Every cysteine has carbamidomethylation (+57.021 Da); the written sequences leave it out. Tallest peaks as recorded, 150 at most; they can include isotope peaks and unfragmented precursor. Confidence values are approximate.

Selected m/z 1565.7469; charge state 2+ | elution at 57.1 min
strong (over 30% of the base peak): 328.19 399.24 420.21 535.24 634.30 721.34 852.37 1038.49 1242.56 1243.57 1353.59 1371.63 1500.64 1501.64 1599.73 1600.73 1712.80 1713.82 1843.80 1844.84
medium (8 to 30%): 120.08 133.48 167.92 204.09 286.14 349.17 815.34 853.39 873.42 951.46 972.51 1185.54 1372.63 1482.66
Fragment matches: immonium F (120.08), b(3) (328.19), y(3) (349.17), y(4) (420.21), y(5) (535.24), y(6) (634.30), y(7) (721.34), y(8) (852.37), b(9) (873.42), y(9) (951.46), y(10) (1038.49), y(11) (1185.54), y(12) (1242.56), y(12) 13C (1243.57), y(13)-H2O (1353.59), y(13) (1371.63), y(13) 13C (1372.63), y(14)-H2O (1482.66), y(14) (1500.64), y(14) 13C (1501.64), y(15) (1599.73), y(15) 13C (1600.73), y(16) (1712.80)
Assignment: VLDVACGTGVDSIMLVEEGFSVMSVDASDK
Confidence: fairly high, 90%
Not ruled out: none in contention
Modifications: only the fixed ones
Chemical formula: C132H216N32O49S3
Precursor mass error: +7.5 ppm
Share of listed intensity explained: 76%
Cleavages seen: 16 of 29
Neutral mass: 3129.479 Da
Order not shown by the fragments: V1-D3, V4-G9, V10-M14, S28-K30

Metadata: Source organism: Mus musculus. Recorded for this sample: material: liver; extract: carbamyl-lysine peptide immunoenrichment. Proteins were cut into peptides with trypsin. Fragment spectra were generated by HCD and measured on Orbitrap Fusion Lumos.